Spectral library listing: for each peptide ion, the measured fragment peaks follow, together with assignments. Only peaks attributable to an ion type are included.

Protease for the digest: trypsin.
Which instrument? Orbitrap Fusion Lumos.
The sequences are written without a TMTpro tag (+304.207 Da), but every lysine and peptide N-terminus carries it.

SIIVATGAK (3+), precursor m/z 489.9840
  <mz>159.076</mz><i>36</i> "internal TG"
  <mz>261.682</mz><i>13</i> "y2 2+"
  <mz>305.214</mz><i>32</i> "whole tag"
  <mz>331.711</mz><i>15</i> "y4-H2O 2+"
  <mz>340.716</mz><i>17</i> "y4 2+"
  <mz>367.230</mz><i>44</i> "y5-H2O 2+"
  <mz>392.247</mz><i>142</i> "b1"
  <mz>451.320</mz><i>385</i> "y1"
  <mz>477.335</mz><i>54</i> "a2"
  <mz>487.320</mz><i>45</i> "b2-H2O"
  <mz>505.331</mz><i>623</i> "b2"
  <mz>522.357</mz><i>234</i> "y2"
  <mz>579.378</mz><i>378</i> "y3"
  <mz>590.420</mz><i>66</i> "a3"
  <mz>618.414</mz><i>1000</i> "b3"
  <mz>680.426</mz><i>138</i> "y4"
  <mz>689.491</mz><i>24</i> "a4"
  <mz>717.483</mz><i>311</i> "b4"
  <mz>733.453</mz><i>64</i> "y5-H2O"
  <mz>751.463</mz><i>57</i> "y5"
  <mz>788.519</mz><i>93</i> "b5"
  <mz>832.523</mz><i>22</i> "y6-H2O"
How sure: very strong, 99%

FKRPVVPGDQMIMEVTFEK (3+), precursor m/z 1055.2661
  <mz>451.318</mz><i>1000</i> "y1"
  <mz>520.844</mz><i>213</i> "b3 2+"
  <mz>580.364</mz><i>542</i> "y2"
  <mz>618.910</mz><i>219</i> "b5 2+"
  <mz>727.432</mz><i>324</i> "y3"
  <mz>802.991</mz><i>797</i> "b9 2+"
  <mz>828.479</mz><i>456</i> "y4"
  <mz>867.018</mz><i>453</i> "b10 2+"
  <mz>927.546</mz><i>441</i> "y5"
  <mz>932.542</mz><i>709</i> "b11 2+"
  <mz>989.086</mz><i>288</i> "b12 2+"
  <mz>1119.121</mz><i>905</i> "b14 2+"
  <mz>1187.626</mz><i>260</i> "y7"
  <mz>1210.178</mz><i>246</i> "b16-H2O 2+"
  <mz>1335.876</mz><i>253</i> "b6"
How sure: very strong, 99%

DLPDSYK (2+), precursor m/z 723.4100
  <mz>305.215</mz><i>226</i> "whole tag"
  <mz>420.242</mz><i>1000</i> "b1"
  <mz>451.320</mz><i>443</i> "y1"
  <mz>505.331</mz><i>157</i> "a2"
  <mz>533.325</mz><i>486</i> "b2"
  <mz>614.385</mz><i>170</i> "y2"
  <mz>701.415</mz><i>542</i> "y3"
  <mz>714.409</mz><i>95</i> "prec-H2O 2+"
  <mz>745.405</mz><i>472</i> "b4"
  <mz>832.434</mz><i>139</i> "b5"
  <mz>913.496</mz><i>804</i> "y5"
  <mz>995.502</mz><i>147</i> "b6"
  <mz>1026.580</mz><i>347</i> "y6"
How sure: very strong, 99%

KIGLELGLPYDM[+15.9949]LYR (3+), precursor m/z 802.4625
  <mz>175.118</mz><i>64</i> "y1"
  <mz>369.261</mz><i>141</i> "b1 2+"
  <mz>425.804</mz><i>81</i> "b2 2+"
  <mz>454.313</mz><i>125</i> "b3 2+"
  <mz>510.855</mz><i>140</i> "b4 2+"
  <mz>534.302</mz><i>309</i> "y4-CH4SO"
  <mz>575.377</mz><i>363</i> "b5 2+"
  <mz>598.298</mz><i>87</i> "y4"
  <mz>631.919</mz><i>149</i> "b6 2+"
  <mz>660.429</mz><i>433</i> "b7 2+"
  <mz>716.970</mz><i>289</i> "b8 2+"
  <mz>781.129</mz><i>429</i> "prec-CH4SO 3+"
  <mz>781.463</mz><i>1000</i> "prec-CH4SO 3+ M+1"
  <mz>904.545</mz><i>60</i> "b11 2+"
  <mz>909.441</mz><i>249</i> "y7-CH4SO"
  <mz>973.444</mz><i>132</i> "y7"
  <mz>1192.630</mz><i>89</i> "y10-CH4SO"
  <mz>1321.674</mz><i>70</i> "y11-CH4SO"
  <mz>1491.782</mz><i>110</i> "y13-CH4SO"
  <mz>1604.861</mz><i>81</i> "y14-CH4SO"
How sure: very strong, 99%